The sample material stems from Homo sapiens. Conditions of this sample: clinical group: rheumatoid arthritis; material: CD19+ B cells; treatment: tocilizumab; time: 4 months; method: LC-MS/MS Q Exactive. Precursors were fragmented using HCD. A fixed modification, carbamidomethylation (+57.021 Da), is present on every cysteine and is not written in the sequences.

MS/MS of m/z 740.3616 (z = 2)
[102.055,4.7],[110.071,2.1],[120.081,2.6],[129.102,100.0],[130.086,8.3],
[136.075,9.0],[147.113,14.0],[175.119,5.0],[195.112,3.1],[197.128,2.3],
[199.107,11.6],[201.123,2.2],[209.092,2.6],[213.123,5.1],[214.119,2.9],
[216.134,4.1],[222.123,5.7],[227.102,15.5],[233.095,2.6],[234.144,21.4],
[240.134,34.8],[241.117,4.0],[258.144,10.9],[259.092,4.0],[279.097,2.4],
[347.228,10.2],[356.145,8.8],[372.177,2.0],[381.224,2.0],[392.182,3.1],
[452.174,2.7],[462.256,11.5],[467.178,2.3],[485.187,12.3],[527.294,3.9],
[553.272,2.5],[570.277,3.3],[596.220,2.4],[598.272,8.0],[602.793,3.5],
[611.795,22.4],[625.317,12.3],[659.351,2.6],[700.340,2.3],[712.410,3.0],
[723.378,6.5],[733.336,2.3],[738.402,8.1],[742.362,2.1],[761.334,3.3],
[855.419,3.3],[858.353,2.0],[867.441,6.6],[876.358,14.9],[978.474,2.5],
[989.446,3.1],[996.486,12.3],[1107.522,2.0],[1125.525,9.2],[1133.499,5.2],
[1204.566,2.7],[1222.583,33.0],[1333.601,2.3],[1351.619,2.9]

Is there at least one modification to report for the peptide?
No modifications to list.

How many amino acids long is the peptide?
Residue count: 12.

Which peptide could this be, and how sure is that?
KEPEEELYDLSK
Estimated confidence: 99%

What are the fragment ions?
129.102 [y(1)-H2O], 240.134 [b(2)-H2O], 1222.583 [y(10)], 611.795 [y(10)++], 234.144 [y(2)], 227.102 [internal EP], 147.113 [y(1)], 625.317 [y(5)], 485.187 [internal EPEE], 996.486 [y(8)], 199.107 [internal EP-CO], 462.256 [y(4)], 258.144 [b(2)], 347.228 [y(3)], 1125.525 [y(9)], 136.075 [imm Y], 356.145 [internal EPE], 130.086 [y(1)-NH3], 738.402 [y(6)], 598.272 [internal PEEEL], 867.441 [y(7)], 1133.499 [b(9)], 102.055 [imm E], 216.134 [y(2)-H2O], 241.117 [b(2)-NH3], 259.092 [internal EE], 602.793 [y(10)-H2O++], 761.334 [internal PEEELY], 392.182 [internal LYD], 1351.619 [y(11)], 1204.566 [y(10)-H2O], 209.092 [internal EP-H2O], 978.474 [y(8)-H2O], 279.097 [internal YD], 1333.601 [b(11)], 201.123 [internal LS], 372.177 [internal EEL], 1107.522 [y(9)-H2O]

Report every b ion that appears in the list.
b2, b9 and b11.

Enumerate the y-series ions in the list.
y1, y2, y3, y4, y5, y6, y7, y8, y9, y10 and y11.